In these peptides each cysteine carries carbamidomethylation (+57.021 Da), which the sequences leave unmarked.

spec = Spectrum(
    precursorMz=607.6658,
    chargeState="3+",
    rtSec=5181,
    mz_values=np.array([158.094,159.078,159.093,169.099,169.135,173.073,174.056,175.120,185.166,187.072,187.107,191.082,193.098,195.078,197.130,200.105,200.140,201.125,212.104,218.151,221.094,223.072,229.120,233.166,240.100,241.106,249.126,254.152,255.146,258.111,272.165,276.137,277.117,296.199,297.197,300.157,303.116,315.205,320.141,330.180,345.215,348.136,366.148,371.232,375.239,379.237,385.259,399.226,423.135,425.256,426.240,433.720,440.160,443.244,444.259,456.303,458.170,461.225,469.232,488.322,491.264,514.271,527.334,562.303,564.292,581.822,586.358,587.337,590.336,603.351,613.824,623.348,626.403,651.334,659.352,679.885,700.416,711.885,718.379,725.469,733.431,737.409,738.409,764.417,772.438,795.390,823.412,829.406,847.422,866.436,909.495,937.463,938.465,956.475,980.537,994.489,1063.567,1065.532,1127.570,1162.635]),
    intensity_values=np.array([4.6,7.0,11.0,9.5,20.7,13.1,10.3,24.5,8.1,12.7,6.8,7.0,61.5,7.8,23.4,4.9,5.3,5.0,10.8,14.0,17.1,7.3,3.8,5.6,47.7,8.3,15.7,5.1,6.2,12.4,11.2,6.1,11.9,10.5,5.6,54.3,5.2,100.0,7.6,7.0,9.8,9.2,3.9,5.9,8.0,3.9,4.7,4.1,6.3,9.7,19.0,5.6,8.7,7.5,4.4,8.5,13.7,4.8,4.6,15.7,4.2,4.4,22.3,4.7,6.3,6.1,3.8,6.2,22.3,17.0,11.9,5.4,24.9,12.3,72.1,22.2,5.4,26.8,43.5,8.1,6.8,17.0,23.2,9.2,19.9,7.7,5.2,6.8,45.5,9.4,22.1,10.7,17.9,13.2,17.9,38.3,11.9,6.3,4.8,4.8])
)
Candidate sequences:
1) ADIVPVVM(ox)AHLPAGTSAR (99%)
PTMs: oxidation on M8; Chemical formula: C79H133N23O24S; Mass error: +7.7 ppm; Intensity explained: 28%; Protein match: Egg-specific protein (693022, Q17219); Protein positions: 432-449; Taxon: Bombyx mori; Peptide ends: one end was not made by the enzyme; Order not fixed by the main ion series: A1-D2, P5-V6, G14-A17
Fragment ions: 175.120 -> y1, 491.264 -> y5, 562.303 -> y6, 659.352 -> y7, 330.180 -> y7(2+), 772.438 -> y8, 909.495 -> y9, 980.537 -> y10, 1127.570 -> y11, 564.292 -> y11(2+), 613.824 -> y12(2+), 711.885 -> y14(2+), 187.072 -> b2, 300.157 -> b3, 399.226 -> b4, 1162.635 -> b11, 581.822 -> b11(2+), 158.094 -> y1-NH3, 1063.567 -> y11-CH4SO, 679.885 -> y14-CH4SO(2+), 159.078 -> a2, 272.165 -> a3, 371.232 -> a4, 296.199 -> int VPV, 514.271 -> int PVVM(ox)A, 651.334 -> int PVVM(ox)AH

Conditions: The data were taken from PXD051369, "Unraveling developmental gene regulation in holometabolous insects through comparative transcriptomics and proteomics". Organism(s): Bombyx mori. The sample: material: whole animal; time: egg, freshly laid (white); stage: egg. Digested with trypsin. Instrument: Orbitrap Exploris 480, HCD.